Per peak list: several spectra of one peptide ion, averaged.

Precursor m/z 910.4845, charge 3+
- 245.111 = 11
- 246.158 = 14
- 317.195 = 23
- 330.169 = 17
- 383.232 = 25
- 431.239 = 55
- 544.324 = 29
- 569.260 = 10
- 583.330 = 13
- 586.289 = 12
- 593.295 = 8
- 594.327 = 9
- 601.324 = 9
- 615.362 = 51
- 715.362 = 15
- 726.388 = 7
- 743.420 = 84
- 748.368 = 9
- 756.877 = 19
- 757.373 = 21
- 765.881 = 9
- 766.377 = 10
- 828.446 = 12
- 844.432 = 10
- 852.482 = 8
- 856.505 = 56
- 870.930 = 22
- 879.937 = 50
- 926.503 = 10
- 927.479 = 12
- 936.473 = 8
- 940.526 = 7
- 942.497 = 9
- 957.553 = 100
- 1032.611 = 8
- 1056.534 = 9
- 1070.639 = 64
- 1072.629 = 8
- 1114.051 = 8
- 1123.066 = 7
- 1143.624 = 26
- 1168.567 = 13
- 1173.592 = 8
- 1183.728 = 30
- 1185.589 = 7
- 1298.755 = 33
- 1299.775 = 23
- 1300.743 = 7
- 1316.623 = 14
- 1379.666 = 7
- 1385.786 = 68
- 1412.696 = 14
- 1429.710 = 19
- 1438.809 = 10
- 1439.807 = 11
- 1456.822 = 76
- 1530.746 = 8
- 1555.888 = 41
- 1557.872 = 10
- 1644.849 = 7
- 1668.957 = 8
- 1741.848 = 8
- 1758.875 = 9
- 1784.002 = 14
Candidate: LDNEM[Oxidation]LTLDIVASDLLTLQALNAAR
ID confidence: confident, 99%
Modifications: oxidation on M5
Formula: C117H201N31O41S
Explained intensity: 61%
Backbone bonds with an ion: 15 of 24
Protein match: Multiphosphoryl transfer protein (fruB, P69811)
Taxon: Escherichia coli
Peak annotations: {"246.158": "y2", "317.195": "y3", "330.169": "internal TLD", "431.239": "y4", "544.324": "y5", "615.362": "y6", "726.388": "y7-NH3", "743.420": "y7", "856.505": "y8", "940.526": "y9-NH3", "957.553": "y9", "1070.639": "y10", "1183.728": "y11", "1298.755": "y12", "1299.775": "y12 13C", "1385.786": "y13", "1438.809": "y14-H2O", "1439.807": "y14-NH3", "1456.822": "y14", "1555.888": "y15", "1784.002": "y17"}

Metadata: The sample originates from Escherichia coli. Frag. method: HCD.